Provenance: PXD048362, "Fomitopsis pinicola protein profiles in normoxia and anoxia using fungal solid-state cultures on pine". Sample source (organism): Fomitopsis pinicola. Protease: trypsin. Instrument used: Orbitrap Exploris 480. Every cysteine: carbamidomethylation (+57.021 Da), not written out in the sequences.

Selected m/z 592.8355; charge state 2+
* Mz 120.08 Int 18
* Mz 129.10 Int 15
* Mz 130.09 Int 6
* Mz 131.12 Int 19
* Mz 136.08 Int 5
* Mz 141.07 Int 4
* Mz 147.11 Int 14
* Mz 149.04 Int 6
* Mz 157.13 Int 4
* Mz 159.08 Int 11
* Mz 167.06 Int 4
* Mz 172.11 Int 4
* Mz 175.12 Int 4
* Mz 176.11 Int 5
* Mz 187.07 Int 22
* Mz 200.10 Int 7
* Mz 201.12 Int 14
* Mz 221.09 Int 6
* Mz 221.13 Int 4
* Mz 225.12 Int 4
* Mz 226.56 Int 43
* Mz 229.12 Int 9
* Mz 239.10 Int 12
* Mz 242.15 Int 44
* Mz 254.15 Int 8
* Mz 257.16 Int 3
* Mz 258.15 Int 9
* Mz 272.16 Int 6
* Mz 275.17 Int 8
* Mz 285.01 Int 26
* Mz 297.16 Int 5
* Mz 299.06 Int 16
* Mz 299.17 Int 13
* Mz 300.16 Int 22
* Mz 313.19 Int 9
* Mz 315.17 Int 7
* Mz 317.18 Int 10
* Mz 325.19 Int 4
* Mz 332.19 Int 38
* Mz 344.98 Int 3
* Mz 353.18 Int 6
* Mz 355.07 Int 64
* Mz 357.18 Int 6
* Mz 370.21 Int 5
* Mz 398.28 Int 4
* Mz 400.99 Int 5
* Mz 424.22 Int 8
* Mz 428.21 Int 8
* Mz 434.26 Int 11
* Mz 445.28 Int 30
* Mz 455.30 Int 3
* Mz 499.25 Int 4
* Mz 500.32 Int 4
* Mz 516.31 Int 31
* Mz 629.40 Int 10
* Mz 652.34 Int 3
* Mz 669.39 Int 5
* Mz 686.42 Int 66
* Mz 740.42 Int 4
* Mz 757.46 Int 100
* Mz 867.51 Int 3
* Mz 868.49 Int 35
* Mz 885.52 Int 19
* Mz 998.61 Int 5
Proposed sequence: ADLQAGLALGQK
Certainty: confident, 99%
Monoisotopic mass: 1183.6561 Da
Precursor mass error: +0.3 ppm
Intensity explained: 64%
From protein: 5-methyltetrahydropteroyltriglutamate--homocysteine S-methyltransferase (FOMPIDRAFT_1022298, S8EFF6)
Location: 302-313
Neutral mass: 1183.656 Da
Order not shown by the fragments: A1-D2
Peak assignments: 147.11 is y(1)+ | 275.17 is y(2)+ | 332.19 is y(3)+ | 445.28 is y(4)+ | 516.31 is y(5)+ | 629.40 is y(6)+ | 686.42 is y(7)+ | 757.46 is y(8)+ | 885.52 is y(9)+ | 187.07 is b(2)+ | 300.16 is b(3)+ | 428.21 is b(4)+ | 499.25 is b(5)+ | 129.10 is y(1)-H2O+ | 130.09 is y(1)-NH3+ | 257.16 is y(2)-H2O+ | 258.15 is y(2)-NH3+ | 315.17 is y(3)-NH3+ | 669.39 is y(7)-NH3+ | 868.49 is y(9)-NH3+ | 159.08 is a(2)+ | 272.16 is a(3)+ | 172.11 is internal-QA-CO | 200.10 is internal-QA | 201.12 is internal-DL-CO | 229.12 is internal-DL | 242.15 is internal-LQ | 299.17 is internal-LGQ | 313.19 is internal-LQA | 357.18 is internal-DLQ | 370.21 is internal-LQAG